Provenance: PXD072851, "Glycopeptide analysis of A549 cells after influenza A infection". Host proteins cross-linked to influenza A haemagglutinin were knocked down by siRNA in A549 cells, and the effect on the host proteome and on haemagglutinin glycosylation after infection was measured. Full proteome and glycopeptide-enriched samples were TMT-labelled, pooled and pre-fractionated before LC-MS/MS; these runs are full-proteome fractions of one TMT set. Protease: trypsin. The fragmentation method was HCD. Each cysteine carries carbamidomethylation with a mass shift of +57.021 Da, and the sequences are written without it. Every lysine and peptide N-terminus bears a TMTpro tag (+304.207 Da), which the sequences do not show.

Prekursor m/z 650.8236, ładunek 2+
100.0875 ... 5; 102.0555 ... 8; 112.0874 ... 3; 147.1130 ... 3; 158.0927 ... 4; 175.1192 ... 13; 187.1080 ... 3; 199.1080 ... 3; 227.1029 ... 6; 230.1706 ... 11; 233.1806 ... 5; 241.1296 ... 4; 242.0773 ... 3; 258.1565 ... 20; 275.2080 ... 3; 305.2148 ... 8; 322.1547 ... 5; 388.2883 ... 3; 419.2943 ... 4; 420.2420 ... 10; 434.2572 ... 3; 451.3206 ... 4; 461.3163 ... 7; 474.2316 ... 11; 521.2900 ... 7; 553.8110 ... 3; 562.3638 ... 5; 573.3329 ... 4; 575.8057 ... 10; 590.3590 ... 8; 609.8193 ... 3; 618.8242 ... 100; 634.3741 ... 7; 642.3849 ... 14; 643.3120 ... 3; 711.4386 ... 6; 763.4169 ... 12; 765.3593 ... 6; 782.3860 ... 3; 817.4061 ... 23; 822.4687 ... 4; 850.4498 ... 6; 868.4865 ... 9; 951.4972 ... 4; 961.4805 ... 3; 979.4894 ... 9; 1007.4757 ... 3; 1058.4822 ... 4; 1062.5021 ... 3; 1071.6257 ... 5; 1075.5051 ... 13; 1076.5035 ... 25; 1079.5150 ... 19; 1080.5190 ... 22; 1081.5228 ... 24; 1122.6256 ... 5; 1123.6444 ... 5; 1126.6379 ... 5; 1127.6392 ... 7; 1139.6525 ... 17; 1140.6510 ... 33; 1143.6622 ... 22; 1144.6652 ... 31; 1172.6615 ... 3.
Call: DTLESEM(ox)R - 90%
Mods: oxidation on M7
Formula: C46[13C]7H90N12[15N]2O21S
Monoisotopic mass: 1299.6301 Da
Cleavages seen: 7 of 7
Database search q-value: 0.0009
Protein match: DnaJ homolog subfamily C member 13 (DNAJC13, O75165)
Position in protein: 786-793
Order not shown by the fragments: none
Ion assignments:
100.0875 ... 5 = unassigned; 102.0555 ... 8 = imm E; 112.0874 ... 3 = imm R-NH3; 147.1130 ... 3 = unassigned; 158.0927 ... 4 = y1-NH3; 175.1192 ... 13 = y1; 187.1080 ... 3 = unassigned; 199.1080 ... 3 = unassigned; 227.1029 ... 6 = unassigned; 230.1706 ... 11 = unassigned; 233.1806 ... 5 = unassigned; 241.1296 ... 4 = unassigned; 242.0773 ... 3 = unassigned; 258.1565 ... 20 = y2-CH4SO; 275.2080 ... 3 = unassigned; 305.2148 ... 8 = tag ion; 322.1547 ... 5 = y2; 388.2883 ... 3 = unassigned; 419.2943 ... 4 = unassigned; 420.2420 ... 10 = b1; 434.2572 ... 3 = unassigned; 451.3206 ... 4 = unassigned; 461.3163 ... 7 = unassigned; 474.2316 ... 11 = y4-CH4SO; 521.2900 ... 7 = b2; 553.8110 ... 3 = unassigned; 562.3638 ... 5 = unassigned; 573.3329 ... 4 = unassigned; 575.8057 ... 10 = unassigned; 590.3590 ... 8 = unassigned; 609.8193 ... 3 = unassigned; 618.8242 ... 100 = parent-CH4SO^2+; 634.3741 ... 7 = b3; 642.3849 ... 14 = unassigned; 643.3120 ... 3 = unassigned; 711.4386 ... 6 = unassigned; 763.4169 ... 12 = b4; 765.3593 ... 6 = unassigned; 782.3860 ... 3 = unassigned; 817.4061 ... 23 = y7-CH4SO; 822.4687 ... 4 = unassigned; 850.4498 ... 6 = b5; 868.4865 ... 9 = unassigned; 951.4972 ... 4 = a6; 961.4805 ... 3 = b6-H2O; 979.4894 ... 9 = b6; 1007.4757 ... 3 = unassigned; 1058.4822 ... 4 = unassigned; 1062.5021 ... 3 = unassigned; 1071.6257 ... 5 = unassigned; 1075.5051 ... 13 = unassigned; 1076.5035 ... 25 = unassigned; 1079.5150 ... 19 = unassigned; 1080.5190 ... 22 = unassigned; 1081.5228 ... 24 = unassigned; 1122.6256 ... 5 = unassigned; 1123.6444 ... 5 = unassigned; 1126.6379 ... 5 = unassigned; 1127.6392 ... 7 = unassigned; 1139.6525 ... 17 = unassigned; 1140.6510 ... 33 = unassigned; 1143.6622 ... 22 = unassigned; 1144.6652 ... 31 = unassigned; 1172.6615 ... 3 = unassigned.